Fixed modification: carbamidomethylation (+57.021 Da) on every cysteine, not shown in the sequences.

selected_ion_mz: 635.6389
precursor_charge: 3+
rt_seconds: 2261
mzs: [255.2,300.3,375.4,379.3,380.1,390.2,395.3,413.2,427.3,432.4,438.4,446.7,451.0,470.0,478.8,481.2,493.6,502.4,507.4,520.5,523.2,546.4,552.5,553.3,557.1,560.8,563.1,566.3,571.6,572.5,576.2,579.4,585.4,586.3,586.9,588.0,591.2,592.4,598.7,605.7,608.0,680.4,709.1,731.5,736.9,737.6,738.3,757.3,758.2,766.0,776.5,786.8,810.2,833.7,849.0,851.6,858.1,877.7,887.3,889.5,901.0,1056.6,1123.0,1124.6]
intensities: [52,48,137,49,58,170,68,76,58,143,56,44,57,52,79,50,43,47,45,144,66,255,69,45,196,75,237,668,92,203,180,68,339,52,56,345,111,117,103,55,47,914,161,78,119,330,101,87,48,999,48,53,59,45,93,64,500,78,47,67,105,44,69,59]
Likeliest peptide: KGPGPGGPGGAGGARGGAGGGPSGD
Probability: 0.90
Competing matches: none
Modifications: none; Molecular formula: C76H121N29O29; Theoretical neutral mass: 1903.8885 Da; Mass error: +3.3 ppm; Explained intensity: 48%; Bond coverage: 8 of 24; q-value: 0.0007; Organism: Bos taurus
Annotated peaks: 766.0 -> b21(2+) | 680.4 -> b18(2+) | 858.1 -> b23(2+) | 588.0 -> b15(2+) | 737.6 -> b20(2+) | 546.4 -> y7 | 572.5 -> y15(2+) | 709.1 -> b19(2+) | 432.4 -> y5 | 375.4 -> y4 | 849.0 -> b23-18(2+) | 757.3 -> b21-18(2+) | 731.5 -> y10 | 833.7 -> b11

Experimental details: The sample analysed here came from Bos taurus. Experimental condition: material: brain cortex; health: healthy; treatment: adult (7-12 years). Peptides were generated by digestion with trypsin. How were the spectra acquired? On LTQ Orbitrap, using CID. Expect fragment mass errors of up to 0.5 m/z.